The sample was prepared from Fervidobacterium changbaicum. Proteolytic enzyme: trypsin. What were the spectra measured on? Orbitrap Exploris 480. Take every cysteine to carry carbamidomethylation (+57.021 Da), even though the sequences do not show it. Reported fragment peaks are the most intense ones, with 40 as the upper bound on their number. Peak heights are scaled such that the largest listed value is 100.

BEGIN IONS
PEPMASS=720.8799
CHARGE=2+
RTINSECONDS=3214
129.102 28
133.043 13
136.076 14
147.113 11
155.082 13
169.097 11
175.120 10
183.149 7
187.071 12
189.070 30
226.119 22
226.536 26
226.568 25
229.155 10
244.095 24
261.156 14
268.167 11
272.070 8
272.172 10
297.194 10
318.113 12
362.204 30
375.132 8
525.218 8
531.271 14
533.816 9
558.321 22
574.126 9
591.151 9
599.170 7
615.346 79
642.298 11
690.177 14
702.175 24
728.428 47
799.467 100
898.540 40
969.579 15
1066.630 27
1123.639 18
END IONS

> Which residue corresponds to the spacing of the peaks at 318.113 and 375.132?
Gap of 57.019 observed, consistent with residue mass 57.021 for glycine (G).

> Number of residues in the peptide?
Its length is 15 residues.

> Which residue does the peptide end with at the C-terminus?
K, lysine.

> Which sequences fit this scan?
MGEGPAVAIGPVTNK
ID confidence: very strong, 99%
Not ruled out: -

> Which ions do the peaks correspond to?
{"y1": 147.113, "y2": 261.156, "y3": 362.204, "y5": 558.321, "y6": 615.346, "y7": 728.428, "y8": 799.467, "y9": 898.540, "y10": 969.579, "y11": 1066.630, "y11 2+": 533.816, "y12": 1123.639, "b2": 189.070, "b3": 318.113, "b4": 375.132, "b7": 642.298, "y1-H2O": 129.102, "b6-H2O": 525.218, "int. GP": 155.082, "int. PA": 169.097, "int. GE": 187.071, "int. GPA": 226.119, "int. GEG": 244.095, "int. PAV": 268.167}